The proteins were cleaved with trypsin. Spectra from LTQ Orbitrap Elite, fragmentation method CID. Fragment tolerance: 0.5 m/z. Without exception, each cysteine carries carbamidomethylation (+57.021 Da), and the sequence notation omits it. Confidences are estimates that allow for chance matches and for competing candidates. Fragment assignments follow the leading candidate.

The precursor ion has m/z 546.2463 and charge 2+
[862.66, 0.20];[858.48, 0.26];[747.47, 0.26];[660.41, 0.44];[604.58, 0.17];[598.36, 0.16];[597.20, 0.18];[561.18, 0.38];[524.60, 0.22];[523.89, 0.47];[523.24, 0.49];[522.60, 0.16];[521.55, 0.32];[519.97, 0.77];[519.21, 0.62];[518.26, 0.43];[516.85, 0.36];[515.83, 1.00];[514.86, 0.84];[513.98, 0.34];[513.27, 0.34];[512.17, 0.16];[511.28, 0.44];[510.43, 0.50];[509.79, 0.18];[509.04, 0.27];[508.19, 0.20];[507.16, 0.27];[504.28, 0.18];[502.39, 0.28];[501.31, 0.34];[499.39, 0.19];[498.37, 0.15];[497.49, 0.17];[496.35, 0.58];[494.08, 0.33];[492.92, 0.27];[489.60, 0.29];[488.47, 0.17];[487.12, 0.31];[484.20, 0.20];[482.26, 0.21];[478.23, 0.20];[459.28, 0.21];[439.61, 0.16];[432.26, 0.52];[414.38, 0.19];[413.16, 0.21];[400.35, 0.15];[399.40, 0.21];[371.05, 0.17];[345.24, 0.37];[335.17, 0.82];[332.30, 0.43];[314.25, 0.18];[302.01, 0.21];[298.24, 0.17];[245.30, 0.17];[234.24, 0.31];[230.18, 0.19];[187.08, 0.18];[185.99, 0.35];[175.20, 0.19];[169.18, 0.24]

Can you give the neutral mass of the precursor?
1090.478 Da, where the mass equals 2 times (m/z − 1.00728).

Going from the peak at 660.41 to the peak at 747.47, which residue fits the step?
They sit 87.06 apart, and that matches serine (S) (residue mass 87.03).

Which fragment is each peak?
234.24 → y2 +SK
335.17 → y3 +T
660.41 → y6 +EPV
747.47 → y7 +S
862.66 → y8 +D
496.35 → y9^2 +E
230.18 → b2 +(carb)-GE
345.24 → b3 +D
432.26 → b4 +S
561.18 → b5 +E
858.48 → b8 +PVT

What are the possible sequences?
(carb)-GEDSEPVTSK
Confidence: fairly confident

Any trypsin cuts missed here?
No site was missed.

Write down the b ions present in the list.
b2, b3, b4, b5 and b8.

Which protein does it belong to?
Protein enabled homolog (ENAH, Q8N8S7), residues 474 to 483.

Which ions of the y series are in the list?
y2, y3, y6, y7, y8 and y9.